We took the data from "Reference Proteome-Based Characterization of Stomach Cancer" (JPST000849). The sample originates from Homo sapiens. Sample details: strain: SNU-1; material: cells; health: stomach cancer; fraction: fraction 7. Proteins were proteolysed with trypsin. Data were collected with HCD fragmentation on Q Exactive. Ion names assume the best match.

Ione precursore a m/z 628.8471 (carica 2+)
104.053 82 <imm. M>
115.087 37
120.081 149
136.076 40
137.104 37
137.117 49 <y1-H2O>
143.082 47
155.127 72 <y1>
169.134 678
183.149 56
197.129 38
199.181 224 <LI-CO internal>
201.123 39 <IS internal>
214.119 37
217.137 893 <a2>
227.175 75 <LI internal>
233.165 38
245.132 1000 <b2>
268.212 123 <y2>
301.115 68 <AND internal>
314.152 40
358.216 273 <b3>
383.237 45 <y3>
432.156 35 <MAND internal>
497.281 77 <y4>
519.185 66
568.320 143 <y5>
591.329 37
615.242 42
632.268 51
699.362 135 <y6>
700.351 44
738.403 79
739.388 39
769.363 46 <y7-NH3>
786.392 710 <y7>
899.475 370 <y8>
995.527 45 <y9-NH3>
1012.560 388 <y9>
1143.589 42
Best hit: LMLISMANDLK[Label:13C(6)15N(2)] (confidence 99%)
Mods: a heavy SILAC label on K11; Intensity explained: 75%; Protein: Dehydrogenase/reductase SDR family member 7 (DHRS7, Q9Y394); Location: 272-282; Organism: Homo sapiens